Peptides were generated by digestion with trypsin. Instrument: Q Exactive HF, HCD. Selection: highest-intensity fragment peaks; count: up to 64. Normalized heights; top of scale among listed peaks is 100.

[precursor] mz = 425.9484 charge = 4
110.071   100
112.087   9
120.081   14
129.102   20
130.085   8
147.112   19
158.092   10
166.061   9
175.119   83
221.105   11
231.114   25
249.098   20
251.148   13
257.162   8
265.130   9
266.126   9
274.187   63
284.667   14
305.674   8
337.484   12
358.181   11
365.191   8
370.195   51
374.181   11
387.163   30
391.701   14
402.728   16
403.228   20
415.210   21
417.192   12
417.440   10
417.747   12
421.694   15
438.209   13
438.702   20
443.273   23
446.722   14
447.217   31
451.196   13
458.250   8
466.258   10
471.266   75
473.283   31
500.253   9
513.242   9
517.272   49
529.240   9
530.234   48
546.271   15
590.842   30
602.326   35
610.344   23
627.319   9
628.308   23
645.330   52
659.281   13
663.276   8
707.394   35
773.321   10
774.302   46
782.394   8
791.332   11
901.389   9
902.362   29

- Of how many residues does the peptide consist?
  13 residues.

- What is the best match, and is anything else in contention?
  QFRDEDQHQNEVR
Estimated confidence: 99%

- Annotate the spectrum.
  imm(H) 110.071 | imm(R-NH3) 112.087 | imm(F) 120.081 | y1-NH3 158.092 | y1 175.119 | y2-NH3 257.162 | b4-H2O^2 265.130 | int QH 266.126 | y2 274.187 | b6-H2O^2 387.163 | y6^2 391.701 | y3 403.228 | b3-NH3 415.210 | precursor-NH3^4 421.694 | y7-H2O^2 446.722 | y7-NH3^2 447.217 | b7-H2O^2 451.196 | y4-NH3 500.253 | y8^2 513.242 | y4 517.272 | b4-NH3 530.234 | y5-H2O 627.319 | y5-NH3 628.308 | y5 645.330 | b5-NH3 659.281 | b6-H2O 773.321 | b6-NH3 774.302 | y6 782.394 | b6 791.332 | b7-H2O 901.389 | b7-NH3 902.362
Likely also present: RGGSLPPHAQVR (3+), giving b4 358.181 | b5 471.266 | y4 473.283 | y5 610.344 | y6 707.394